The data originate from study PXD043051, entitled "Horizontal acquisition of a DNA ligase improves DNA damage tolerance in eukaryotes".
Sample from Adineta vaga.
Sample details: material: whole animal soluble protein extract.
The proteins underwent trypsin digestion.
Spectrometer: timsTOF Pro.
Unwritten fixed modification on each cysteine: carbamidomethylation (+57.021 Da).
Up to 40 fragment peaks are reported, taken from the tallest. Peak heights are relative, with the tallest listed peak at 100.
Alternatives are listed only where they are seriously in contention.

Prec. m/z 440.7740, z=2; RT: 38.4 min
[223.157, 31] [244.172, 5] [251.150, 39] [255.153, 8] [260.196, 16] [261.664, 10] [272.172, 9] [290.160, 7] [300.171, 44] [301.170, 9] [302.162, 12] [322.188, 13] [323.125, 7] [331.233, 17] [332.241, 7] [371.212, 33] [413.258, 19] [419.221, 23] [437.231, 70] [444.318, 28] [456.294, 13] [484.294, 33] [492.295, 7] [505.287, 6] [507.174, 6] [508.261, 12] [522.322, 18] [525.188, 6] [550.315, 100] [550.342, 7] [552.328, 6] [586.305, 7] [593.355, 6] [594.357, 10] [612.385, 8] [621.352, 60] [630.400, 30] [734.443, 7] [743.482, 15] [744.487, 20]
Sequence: HIWLALK
Estimated confidence: 99%
Theoretical neutral mass: 879.5331 Da
Mass error: +0.4 ppm
Share of listed intensity explained: 71%
Backbone bonds with an ion: 6 of 6
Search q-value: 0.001
Order not fixed by the main ion series: none
Matched peaks:
[223.157, 31](a_2) [244.172, 5](none) [251.150, 39](b_2) [255.153, 8](none) [260.196, 16](y_2) [261.664, 10](none) [272.172, 9](none) [290.160, 7](none) [300.171, 44](IW internal) [301.170, 9](none) [302.162, 12](none) [322.188, 13](none) [323.125, 7](none) [331.233, 17](y_3) [332.241, 7](none) [371.212, 33](none) [413.258, 19](IWL internal) [419.221, 23](b_3-H2O) [437.231, 70](b_3) [444.318, 28](y_4) [456.294, 13](none) [484.294, 33](IWLA internal) [492.295, 7](none) [505.287, 6](none) [507.174, 6](none) [508.261, 12](none) [522.322, 18](a_4) [525.188, 6](none) [550.315, 100](b_4) [550.342, 7](none) [552.328, 6](none) [586.305, 7](none) [593.355, 6](a_5) [594.357, 10](none) [612.385, 8](none) [621.352, 60](b_5) [630.400, 30](y_5) [734.443, 7](b_6) [743.482, 15](y_6) [744.487, 20](none)